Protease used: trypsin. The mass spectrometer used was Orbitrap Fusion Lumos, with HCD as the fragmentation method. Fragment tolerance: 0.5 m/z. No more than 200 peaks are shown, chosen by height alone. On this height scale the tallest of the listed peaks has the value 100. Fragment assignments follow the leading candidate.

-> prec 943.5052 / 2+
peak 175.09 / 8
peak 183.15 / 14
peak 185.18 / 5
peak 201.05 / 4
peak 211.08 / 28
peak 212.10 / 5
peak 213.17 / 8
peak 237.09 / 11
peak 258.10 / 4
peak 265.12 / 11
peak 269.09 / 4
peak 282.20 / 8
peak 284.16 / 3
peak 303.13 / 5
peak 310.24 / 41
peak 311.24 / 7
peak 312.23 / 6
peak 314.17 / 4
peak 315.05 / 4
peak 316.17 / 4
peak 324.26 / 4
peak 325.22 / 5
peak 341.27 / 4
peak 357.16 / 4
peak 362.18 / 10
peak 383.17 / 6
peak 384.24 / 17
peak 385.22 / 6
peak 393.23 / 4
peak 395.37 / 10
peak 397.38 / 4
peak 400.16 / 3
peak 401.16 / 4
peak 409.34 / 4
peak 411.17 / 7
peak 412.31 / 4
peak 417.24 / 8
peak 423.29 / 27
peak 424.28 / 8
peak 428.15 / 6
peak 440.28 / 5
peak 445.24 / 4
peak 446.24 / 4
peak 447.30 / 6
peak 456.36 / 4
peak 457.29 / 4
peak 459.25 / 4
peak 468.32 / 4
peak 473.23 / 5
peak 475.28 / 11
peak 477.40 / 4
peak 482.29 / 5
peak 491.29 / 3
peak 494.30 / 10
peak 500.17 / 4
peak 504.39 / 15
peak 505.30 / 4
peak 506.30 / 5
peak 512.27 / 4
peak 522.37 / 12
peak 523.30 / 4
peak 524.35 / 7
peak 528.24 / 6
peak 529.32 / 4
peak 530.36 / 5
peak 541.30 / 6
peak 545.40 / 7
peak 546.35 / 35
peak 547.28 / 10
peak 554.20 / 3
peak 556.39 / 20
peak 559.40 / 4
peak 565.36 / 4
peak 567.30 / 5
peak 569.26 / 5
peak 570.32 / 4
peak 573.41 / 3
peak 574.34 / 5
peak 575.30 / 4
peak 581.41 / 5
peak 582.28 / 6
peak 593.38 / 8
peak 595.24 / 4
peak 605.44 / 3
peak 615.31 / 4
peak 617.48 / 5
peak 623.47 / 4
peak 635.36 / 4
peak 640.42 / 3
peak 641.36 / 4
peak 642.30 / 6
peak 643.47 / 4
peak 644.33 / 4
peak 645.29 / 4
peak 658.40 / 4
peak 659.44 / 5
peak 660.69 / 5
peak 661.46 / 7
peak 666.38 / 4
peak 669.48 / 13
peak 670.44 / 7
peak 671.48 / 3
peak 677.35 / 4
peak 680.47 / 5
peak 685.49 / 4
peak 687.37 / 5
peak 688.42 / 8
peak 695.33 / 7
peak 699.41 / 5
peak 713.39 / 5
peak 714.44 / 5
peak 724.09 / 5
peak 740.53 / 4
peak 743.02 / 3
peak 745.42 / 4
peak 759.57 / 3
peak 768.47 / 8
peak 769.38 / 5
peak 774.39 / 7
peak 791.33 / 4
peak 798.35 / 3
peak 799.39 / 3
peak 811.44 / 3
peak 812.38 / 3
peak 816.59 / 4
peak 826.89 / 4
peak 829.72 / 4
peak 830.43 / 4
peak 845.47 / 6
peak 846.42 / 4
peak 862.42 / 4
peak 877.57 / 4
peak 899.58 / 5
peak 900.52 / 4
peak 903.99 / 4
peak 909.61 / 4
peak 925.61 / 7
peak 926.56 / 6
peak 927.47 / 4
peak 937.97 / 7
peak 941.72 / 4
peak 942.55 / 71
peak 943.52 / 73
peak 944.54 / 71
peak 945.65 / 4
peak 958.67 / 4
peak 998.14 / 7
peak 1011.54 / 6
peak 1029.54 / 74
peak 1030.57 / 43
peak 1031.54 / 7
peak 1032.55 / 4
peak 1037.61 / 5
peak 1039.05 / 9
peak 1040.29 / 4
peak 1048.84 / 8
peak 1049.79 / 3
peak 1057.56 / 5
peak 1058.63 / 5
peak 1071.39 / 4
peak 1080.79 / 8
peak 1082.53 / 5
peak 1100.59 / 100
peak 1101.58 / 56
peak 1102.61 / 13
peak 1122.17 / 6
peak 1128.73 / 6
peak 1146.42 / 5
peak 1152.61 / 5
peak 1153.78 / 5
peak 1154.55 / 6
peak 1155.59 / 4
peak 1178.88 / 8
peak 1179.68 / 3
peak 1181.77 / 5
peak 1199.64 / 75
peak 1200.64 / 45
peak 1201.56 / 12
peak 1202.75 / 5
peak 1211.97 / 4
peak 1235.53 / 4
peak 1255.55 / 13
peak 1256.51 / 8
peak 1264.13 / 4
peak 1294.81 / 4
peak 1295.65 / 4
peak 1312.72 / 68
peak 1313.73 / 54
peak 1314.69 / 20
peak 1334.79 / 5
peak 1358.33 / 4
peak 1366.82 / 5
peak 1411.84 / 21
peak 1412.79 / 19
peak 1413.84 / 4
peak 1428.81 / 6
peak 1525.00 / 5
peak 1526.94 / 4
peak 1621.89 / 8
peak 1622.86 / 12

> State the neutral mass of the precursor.
Mass (neutral) 1884.996 Da, computed as (m/z − 1.00728) × 2.

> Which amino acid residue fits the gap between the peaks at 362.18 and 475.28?
The difference is 113.10, which corresponds to leucine or isoleucine (L/I), residue mass 113.08.

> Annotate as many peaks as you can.
175.09 y_1; 303.13 y_2; 417.24 y_3; 546.35 y_4; 774.39 y_6; 845.47 y_7; 1029.54 y_9; 1100.59 y_10; 1199.64 y_11; 1312.72 y_12; 1411.84 y_13; 1621.89 y_15; 265.12 b_2; 362.18 b_3; 475.28 b_4; 574.34 b_5; 687.37 b_6; 644.33 y_5-NH3; 1011.54 y_9-H2O; 1082.53 y_10-H2O; 457.29 b_4-H2O; 556.39 b_5-H2O; 669.48 b_6-H2O; 768.47 b_7-H2O; 237.09 a_2; 447.30 a_4; 659.44 a_6; 547.28 y_4 M+1; 670.44 b_6-H2O M+1; 769.38 b_7-H2O M+1; 846.42 y_7 M+1; 1030.57 y_9 M+1; 1101.58 y_10 M+1; 1200.64 y_11 M+1; 1313.73 y_12 M+1; 1412.79 y_13 M+1

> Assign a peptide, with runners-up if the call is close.
TYPLVLVASPALDENQR 99%

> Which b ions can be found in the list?
b2, b3, b4, b5 and b6.